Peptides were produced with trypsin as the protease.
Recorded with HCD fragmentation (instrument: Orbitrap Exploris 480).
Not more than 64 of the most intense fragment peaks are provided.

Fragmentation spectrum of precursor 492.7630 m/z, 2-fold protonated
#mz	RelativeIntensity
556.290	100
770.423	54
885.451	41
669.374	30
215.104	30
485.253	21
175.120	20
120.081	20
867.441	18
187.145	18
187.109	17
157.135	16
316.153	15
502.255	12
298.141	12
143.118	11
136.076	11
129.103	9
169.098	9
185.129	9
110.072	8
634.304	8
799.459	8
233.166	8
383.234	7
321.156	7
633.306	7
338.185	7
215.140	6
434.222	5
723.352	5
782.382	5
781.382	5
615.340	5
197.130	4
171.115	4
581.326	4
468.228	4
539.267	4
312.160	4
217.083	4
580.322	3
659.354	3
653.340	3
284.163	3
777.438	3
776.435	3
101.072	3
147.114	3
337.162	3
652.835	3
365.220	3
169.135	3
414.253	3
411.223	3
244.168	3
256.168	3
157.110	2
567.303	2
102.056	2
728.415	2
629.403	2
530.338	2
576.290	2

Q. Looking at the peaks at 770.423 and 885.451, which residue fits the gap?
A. The spacing comes out at 115.028. That corresponds to aspartate (D), residue mass 115.027.

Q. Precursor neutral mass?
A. Result 983.511 Da; calc: (m/z − 1.00728) × 2.

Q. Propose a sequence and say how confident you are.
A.
1. VDTIAFYR: 0.99

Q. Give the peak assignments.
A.
| m/z | ion |
|---|---|
| 175.120 | y1 |
| 338.185 | y2 |
| 485.253 | y3 |
| 556.290 | y4 |
| 669.374 | y5 |
| 770.423 | y6 |
| 885.451 | y7 |
| 215.104 | b2 |
| 316.153 | b3 |
| 157.110 | y1-H2O |
| 321.156 | y2-NH3 |
| 468.228 | y3-NH3 |
| 539.267 | y4-NH3 |
| 867.441 | y7-H2O |
| 434.222 | y7-H2O++ |
| 298.141 | b3-H2O |
| 411.223 | b4-H2O |
| 187.109 | a2 |
| 157.135 | int IA-CO |
| 185.129 | int IA |
| 187.145 | int TI-CO |
| 197.130 | int TI-H2O |
| 215.140 | int TI |
| 217.083 | int DT |
| 120.081 | imm F |
| 136.076 | imm Y |

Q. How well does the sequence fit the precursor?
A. Referenced to the computed m/z of 492.7611, the error is +3.9 ppm.

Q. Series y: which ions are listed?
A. y1, y2, y3, y4, y5, y6 and y7.

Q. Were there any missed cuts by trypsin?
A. Count: 0.